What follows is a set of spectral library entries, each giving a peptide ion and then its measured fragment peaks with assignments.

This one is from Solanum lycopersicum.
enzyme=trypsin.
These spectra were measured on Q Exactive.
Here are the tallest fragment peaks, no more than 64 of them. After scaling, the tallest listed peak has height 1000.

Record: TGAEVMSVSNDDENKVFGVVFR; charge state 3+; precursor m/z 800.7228
110.0712|145 120.0808|571[Imm-F] 129.0657|111[GA internal] 129.1021|493 131.0823|98[a2] 136.0757|419 147.1130|158 159.0767|930[b2] 159.1129|173[SV-CO internal] 169.4521|90
175.1188|363[y1] 185.0923|147 187.1082|377[SV internal] 201.0866|317[AE internal] 201.1240|204[EV-CO internal] 219.0794|110[MS internal] 225.7920|106 228.1343|141 229.1182|134[EV internal] 230.1135|612[b3]
233.1640|97 258.1082|137[GAE internal] 272.1717|93 300.1602|243 318.1513|100[VMS internal] 331.1640|122[a4] 341.1445|114[b4-H2O] 359.1559|779[b4] 421.2549|189[y3] 430.2285|134[a5]
440.2126|127[b5-H2O] 458.2270|208[b5] 577.3467|476[y5] 724.4131|1000[y6] 813.3939|753[y14++] 823.4839|612[y7] 854.4124|123[y15-NH3++] 862.9321|400[y15++] 906.4521|634[y16++] 918.5042|376
951.5752|338[y8] 962.9811|185 971.9708|893[y17++] 1021.5128|328[y18++] 1065.6082|189[y9] 1087.6152|123 1088.6143|406 1185.5892|126 1194.6780|147[y10] 1309.6942|166[y11]
1310.6572|124 1424.6871|140 1520.7318|126[y13-H2O] 1538.7703|124[y13] 1625.7958|403[y14]
Probability: 0.99

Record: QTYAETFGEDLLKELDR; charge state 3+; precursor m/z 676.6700
120.0808|415[Imm-F] 129.1020|92 136.0757|1000[Imm-Y] 140.0706|199 173.0929|51[AE-CO internal] 175.1189|509[y1] 184.1081|163 185.0919|258 194.0927|51 201.0866|98[AE internal]
202.1190|99[y3++] 207.1132|59[YA-CO internal] 212.1034|206[b2-H2O] 213.0867|94[b2-NH3] 221.1282|203[TF-CO internal] 230.1131|88[b2] 235.1082|99[YA internal] 249.1238|74[TF internal] 265.1185|50[TY internal] 290.1452|53[y2]
302.0982|60[GED internal] 330.1448|98 358.1392|189 364.1503|76[YAE internal] 376.1502|74[b3-NH3] 403.2301|182[y3] 447.1889|197[b4-NH3] 501.2874|65[y8++] 532.2709|362[y4] 594.3172|243[y10++]
660.3666|535[y5] 667.8546|323[y11++] 670.6675|229[prec-H2O+++] 718.3780|305[y12++] 773.4475|301[y6] 773.8926|267[y13-H2O++] 782.9053|74[y13++] 783.3990|247 818.4195|188[y14++] 886.5349|190[y7]
900.4453|89 902.3443|60 1001.5662|276[y8] 1124.4449|180[b10-H2O] 1130.6078|94[y9] 1187.6240|474[y10] 1334.7029|177[y11] 1435.7805|75 1800.5632|66
Probability: 0.99

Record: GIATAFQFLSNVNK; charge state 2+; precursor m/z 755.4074
120.0811|438[Imm-F] 129.1024|201[y1-H2O] 132.0805|69 136.0758|320 143.1180|275[a2] 147.1126|196[y1] 159.0919|478 169.1330|147 170.0605|48 171.1126|226[b2]
173.0914|45 175.1190|46 185.1279|49 197.1286|163 207.1127|66 214.0977|154 215.1382|50 225.8506|69 226.1185|76 227.1767|63
233.1658|44 234.1455|52 235.1080|175 242.1508|70[b3] 249.1604|44 261.1231|45 261.1566|89[y2] 276.1346|58 283.1389|57 284.1023|549
301.1288|1000 306.1446|149 341.2213|68 348.1897|265[FLS internal] 360.1920|282 369.1928|64 377.1812|64 396.2272|45[b5-H2O] 414.2098|273 445.2822|48
461.2707|200 473.2786|83 474.2735|66[y4] 523.2452|47 532.2585|60 543.3298|155 561.2992|193[b6] 572.2948|55 624.3378|237 636.3425|48
673.3039|64 674.3848|57[y6] 820.4559|816 888.4715|72 912.4333|194 932.4987|66[b9-NH3] 949.5142|67[b9] 962.5116|57 983.5186|393 1001.5441|90
1033.5487|76 1096.5841|314[y9] 1148.6255|166 1344.6100|86
Probability: 0.99

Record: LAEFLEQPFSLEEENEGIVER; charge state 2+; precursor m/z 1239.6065
175.1187|44[y1] 177.6402|26 185.1288|99[b2] 201.0865|36[AE internal] 204.0862|45 243.1341|45[LE internal] 277.1178|42[EF internal] 314.1715|143[b3] 348.1552|45[AEF internal] 390.2042|30[EFL internal]
403.2272|84[y3] 461.2391|160[b4] 546.3304|39[a5] 573.3380|44[y5] 574.3276|96[b5] 816.4150|32[y7] 831.4221|47[b7] 879.9272|31[y15-NH3++] 945.4703|34[y8] 1075.5155|59
1203.5536|58[y10] 1316.6344|50[y11] 1403.6710|43[y12] 1404.6794|114[b12] 1550.7515|43[y13] 1551.7223|87 1631.7771|39 1647.7860|476[y14] 1648.7854|1000 1650.8069|119
1758.8289|39[b15-H2O] 1759.8317|125[b15-NH3] 1776.8448|97[b15] 1905.8853|141[b16] 1906.9200|41
Probability: 0.98

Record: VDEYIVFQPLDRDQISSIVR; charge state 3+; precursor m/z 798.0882
120.0806|98[Imm-F] 129.1019|37 136.0757|126[Imm-Y] 143.1169|26 169.0968|40 175.1192|120[y1] 183.1487|24 187.1077|39[a2] 214.1197|29 215.1024|227[b2]
226.0059|26 245.0766|46[DE internal] 249.1584|28 257.1595|27[y2-NH3] 265.1199|25[EY-CO internal] 293.1136|47[EY internal] 344.1456|230[b3] 408.1410|117[DEY internal] 461.2034|41 479.2141|87[a4]
507.2120|119[b4] 521.2253|28[DEYI internal] 537.3080|182[y9++] 575.2740|29 596.8510|34 699.8885|329[y12++] 754.9177|29[y13-H2O++] 755.4053|92[y13-NH3++] 763.9173|145[y13++] 802.4841|87[y7]
837.4510|627[y14++] 878.4687|28[y15-NH3++] 886.9866|1000[y15++] 943.5292|549[y16++] 1025.0597|202[y17++] 1089.5729|107[y18++] 1147.0966|103[y19++] 1381.7606|73 1761.7621|30
Probability: 0.99

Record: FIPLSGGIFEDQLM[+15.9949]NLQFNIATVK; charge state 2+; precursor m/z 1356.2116
120.0807|457[Imm-F] 129.1021|153[y1-H2O] 147.1016|141 147.1127|336[y1] 183.1485|553[IP-CO internal] 201.1240|113[LS internal] 211.1440|748[IP internal] 226.7247|166 228.1343|136[NL internal] 233.1656|579[a2]
246.1812|315[y2] 261.1591|459[b2] 280.1658|123[PLS-H2O internal] 298.1763|637[PLS internal] 315.1662|157[LSGG internal] 347.2289|640[y3] 358.2126|172[b3] 384.2235|119 412.2208|546[PLSGG internal] 418.2658|1000[y4]
429.2478|114 497.3087|604 525.3026|784[PLSGGI internal] 531.3480|343[y5] 644.3749|126[a7] 645.3956|635[y6] 672.3729|726[b7] 792.4603|896[y7] 801.4158|394 860.3987|125
903.5115|234 916.4417|473 920.5222|860[y8] 1007.4714|119 1018.0073|128 1033.6035|416[y9] 1044.5029|176 1147.6559|497[y10] 1157.5760|161 1158.6055|110
1194.1287|170[y22-CH4SO++] 1194.6322|388[y22-CH4SO++ isotope] 1217.6183|419[y22-NH3++] 1226.1486|526[y22++] 1226.6353|837 1230.6848|379[y11-CH4SO] 1294.6798|438[y11] 1304.6381|151[b12] 1407.7615|457[y12] 1471.8077|165
1531.7727|143 1532.7545|127 1535.8158|155[y13] 1633.8346|110[y14-NH3] 1643.7695|157 1650.8505|389[y14] 1715.8826|123 1779.9082|317[y15] 1862.9775|307 1863.9368|236
1926.9503|320[y16] 1927.9679|464[y16 isotope] 2035.0051|125 2241.0823|113
Probability: 0.99